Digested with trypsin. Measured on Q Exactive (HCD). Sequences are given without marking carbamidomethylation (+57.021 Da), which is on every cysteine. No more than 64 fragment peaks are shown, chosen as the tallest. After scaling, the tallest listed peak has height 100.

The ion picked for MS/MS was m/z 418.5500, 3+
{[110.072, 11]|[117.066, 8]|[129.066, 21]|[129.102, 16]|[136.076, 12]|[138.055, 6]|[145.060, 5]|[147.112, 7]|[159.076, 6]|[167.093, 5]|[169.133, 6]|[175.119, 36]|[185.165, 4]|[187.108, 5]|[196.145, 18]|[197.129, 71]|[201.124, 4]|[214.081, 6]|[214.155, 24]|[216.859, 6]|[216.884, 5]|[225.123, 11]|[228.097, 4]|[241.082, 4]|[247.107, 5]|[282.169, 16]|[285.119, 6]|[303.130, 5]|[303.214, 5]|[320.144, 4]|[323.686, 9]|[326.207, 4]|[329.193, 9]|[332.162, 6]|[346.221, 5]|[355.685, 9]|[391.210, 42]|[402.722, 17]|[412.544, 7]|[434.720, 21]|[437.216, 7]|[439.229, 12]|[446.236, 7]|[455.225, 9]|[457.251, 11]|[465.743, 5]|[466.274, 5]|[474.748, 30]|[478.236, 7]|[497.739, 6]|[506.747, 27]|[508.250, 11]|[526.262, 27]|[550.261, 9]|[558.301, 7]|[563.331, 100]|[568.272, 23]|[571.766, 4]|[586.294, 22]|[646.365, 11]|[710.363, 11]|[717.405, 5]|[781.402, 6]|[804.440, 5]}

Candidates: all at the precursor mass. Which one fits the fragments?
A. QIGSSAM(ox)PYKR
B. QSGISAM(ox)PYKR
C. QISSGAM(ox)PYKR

Choice A, QIGSSAM(ox)PYKR. Matches among the b and y ions: 12 for A, 10 for B and 10 for C.

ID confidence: 99%
Assignments:
563.331	y_4
391.210	y_6²⁺
175.119	y_1
474.748	y_9-CH4SO²⁺
526.262	b_6-H2O
506.747	y_9²⁺
214.155	a_2
434.720	y_7²⁺
402.722	y_7-CH4SO²⁺
282.169	y_4²⁺
136.076	imm Y
225.123	b_2-NH3
646.365	y_5-CH4SO
710.363	y_5
355.685	y_5²⁺
323.686	y_5-CH4SO²⁺
455.225	b_5-H2O
117.066	int(GS-CO)
478.236	y_8²⁺
446.236	y_8-CH4SO²⁺
412.544	precursor-H2O³⁺
497.739	y_9-H2O²⁺
159.076	int(SA)
781.402	y_6
145.060	int(GS)
303.130	int(GSSA)
804.440	y_7-CH4SO
717.405	y_6-CH4SO
303.214	y_2
466.274	y_3